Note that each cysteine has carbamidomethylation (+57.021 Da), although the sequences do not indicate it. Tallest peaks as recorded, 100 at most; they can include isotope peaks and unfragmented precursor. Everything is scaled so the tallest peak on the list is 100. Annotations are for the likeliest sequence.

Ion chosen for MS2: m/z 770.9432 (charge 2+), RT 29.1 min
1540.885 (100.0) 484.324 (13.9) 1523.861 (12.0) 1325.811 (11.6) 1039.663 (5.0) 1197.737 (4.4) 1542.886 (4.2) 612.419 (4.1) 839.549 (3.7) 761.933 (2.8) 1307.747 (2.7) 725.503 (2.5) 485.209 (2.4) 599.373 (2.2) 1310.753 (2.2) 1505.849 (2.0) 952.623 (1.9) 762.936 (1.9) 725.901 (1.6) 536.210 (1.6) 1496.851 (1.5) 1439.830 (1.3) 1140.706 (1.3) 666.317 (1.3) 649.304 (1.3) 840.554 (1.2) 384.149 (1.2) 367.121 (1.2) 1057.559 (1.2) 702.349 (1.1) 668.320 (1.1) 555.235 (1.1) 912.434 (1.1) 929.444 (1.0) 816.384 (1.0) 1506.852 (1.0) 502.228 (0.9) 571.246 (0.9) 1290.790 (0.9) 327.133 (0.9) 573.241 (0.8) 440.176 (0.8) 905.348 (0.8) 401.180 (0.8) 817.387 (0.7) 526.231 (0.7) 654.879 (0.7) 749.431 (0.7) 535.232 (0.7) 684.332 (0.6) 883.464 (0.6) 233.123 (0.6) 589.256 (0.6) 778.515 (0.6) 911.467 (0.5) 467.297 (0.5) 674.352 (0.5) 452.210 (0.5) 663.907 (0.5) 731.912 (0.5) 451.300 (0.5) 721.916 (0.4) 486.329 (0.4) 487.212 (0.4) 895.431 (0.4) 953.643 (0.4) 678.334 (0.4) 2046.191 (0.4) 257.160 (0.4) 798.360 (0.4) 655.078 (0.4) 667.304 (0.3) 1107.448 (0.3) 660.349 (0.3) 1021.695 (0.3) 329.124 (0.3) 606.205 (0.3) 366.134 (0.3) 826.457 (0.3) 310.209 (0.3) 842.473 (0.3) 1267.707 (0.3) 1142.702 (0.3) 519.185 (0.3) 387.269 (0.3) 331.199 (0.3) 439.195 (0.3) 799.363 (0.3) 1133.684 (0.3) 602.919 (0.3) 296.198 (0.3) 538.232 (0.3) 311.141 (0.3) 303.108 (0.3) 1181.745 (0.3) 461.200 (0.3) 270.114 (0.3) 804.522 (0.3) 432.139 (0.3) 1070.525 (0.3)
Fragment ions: 387.27 [y(3)+], 484.32 [y(4)+], 612.42 [y(5)+], 725.50 [y(6)+], 839.55 [y(7)+], 952.62 [y(8)+], 1039.66 [y(9)+], 1140.71 [y(10)+], 1197.74 [y(11)+], 599.37 [y(11)++], 1325.81 [y(12)+], 1439.83 [y(13)+], 401.18 [b(4)+], 502.23 [b(5)+], 589.26 [b(6)+], 702.35 [b(7)+], 816.38 [b(8)+], 1057.56 [b(10)+], 1267.71 [b(12)+], 257.16 [y(2)-NH3+], 467.30 [y(4)-NH3+], 654.88 [y(12)-NH3++], 327.13 [b(3)-NH3+], 384.15 [b(4)-NH3+], 571.25 [b(6)-H2O+], 684.33 [b(7)-H2O+], 798.36 [b(8)-H2O+], 911.47 [b(9)-H2O+], 912.43 [b(9)-NH3+], 761.93 [parent-H2O++], 1540.89 [parent+], 799.36 [b(8)-H2O+ 13C], 817.39 [b(8)+ 13C], 840.55 [y(7)+ 13C]
Hits:
  TNQGTSINLKPIVR: 99%
Calculated monoisotopic mass: 1539.8733 Da; Precursor error: -0.9 ppm; Matched intensity: 74%; Bond coverage: 12 of 13; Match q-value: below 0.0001; Protein: DNA-directed RNA polymerase subunit beta (rpoB, A5FIJ3); Position in protein: 724-737; Protein's organism: Flavobacterium johnsoniae; Residues whose order the peaks leave open: V13-R14

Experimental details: The sample was obtained from Flavobacterium johnsoniae. Cleaved with trypsin. Acquisition instrument: timsTOF Pro.